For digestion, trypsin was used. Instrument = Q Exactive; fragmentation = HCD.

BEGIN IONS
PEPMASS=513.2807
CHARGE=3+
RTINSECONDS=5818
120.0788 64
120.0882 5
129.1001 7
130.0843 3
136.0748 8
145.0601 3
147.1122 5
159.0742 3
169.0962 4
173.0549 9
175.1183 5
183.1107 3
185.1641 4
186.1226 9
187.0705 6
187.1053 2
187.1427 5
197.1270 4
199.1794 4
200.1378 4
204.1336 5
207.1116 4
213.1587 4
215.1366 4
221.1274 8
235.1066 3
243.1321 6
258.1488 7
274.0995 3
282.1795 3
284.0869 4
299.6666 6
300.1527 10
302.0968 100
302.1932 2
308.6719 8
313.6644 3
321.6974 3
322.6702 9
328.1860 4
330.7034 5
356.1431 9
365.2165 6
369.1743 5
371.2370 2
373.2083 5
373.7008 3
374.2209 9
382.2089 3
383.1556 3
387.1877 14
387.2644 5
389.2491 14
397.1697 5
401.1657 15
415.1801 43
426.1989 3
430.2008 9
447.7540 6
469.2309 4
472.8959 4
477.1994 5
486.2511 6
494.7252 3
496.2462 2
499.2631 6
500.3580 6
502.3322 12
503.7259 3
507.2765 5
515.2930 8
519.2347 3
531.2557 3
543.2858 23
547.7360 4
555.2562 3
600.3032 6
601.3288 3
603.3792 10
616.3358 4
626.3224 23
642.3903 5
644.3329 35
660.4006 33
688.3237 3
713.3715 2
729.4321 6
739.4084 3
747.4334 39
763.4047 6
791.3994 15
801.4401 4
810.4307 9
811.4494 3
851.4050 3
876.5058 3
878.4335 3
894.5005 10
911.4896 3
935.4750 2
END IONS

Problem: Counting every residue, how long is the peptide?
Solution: It has 14 residues.

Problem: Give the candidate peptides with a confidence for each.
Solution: {"GRDTITFSGTLK(cam)GK": "90%"}

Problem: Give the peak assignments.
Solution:
| m/z | ion |
|---|---|
| 120.0788 | immonium F |
| 747.4334 | y7 |
| 644.3329 | b6 |
| 660.4006 | y6 |
| 543.2858 | b5 |
| 626.3224 | b6-H2O |
| 791.3994 | b7 |
| 389.2491 | y3 |
| 502.3322 | y4 |
| 894.5005 | y8 |
| 603.3792 | y5 |
| 186.1226 | y2-H2O |
| 430.2008 | b4 |
| 322.6702 | b6^2+ |
| 374.2209 | y7^2+ |
| 515.2930 | a5 |
| 129.1001 | y1-H2O |
| 763.4047 | a7 |
| 447.7540 | y8^2+ |
| 365.2165 | y7-H2O^2+ |
| 187.1427 | int TI-CO |
| 507.2765 | precursor-H2O^3+ |
| 204.1336 | y2 |
| 147.1122 | y1 |
| 642.3903 | y6-H2O |
| 330.7034 | y6^2+ |
| 215.1366 | int TI |
| 197.1270 | int TI-H2O |
| 207.1116 | int FS-CO |
| 616.3358 | a6 |
| 235.1066 | int FS |
| 878.4335 | b8 |
| 313.6644 | b6-H2O^2+ |
| 145.0601 | int SG |
| 130.0843 | y1-NH3 |
| 159.0742 | int GT |
| 321.6974 | y6-H2O^2+ |
| 371.2370 | y3-H2O |
| 302.1932 | y5^2+ |
| 187.1053 | y2-NH3 |

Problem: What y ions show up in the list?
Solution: y1, y2, y3, y4, y5, y6, y7 and y8.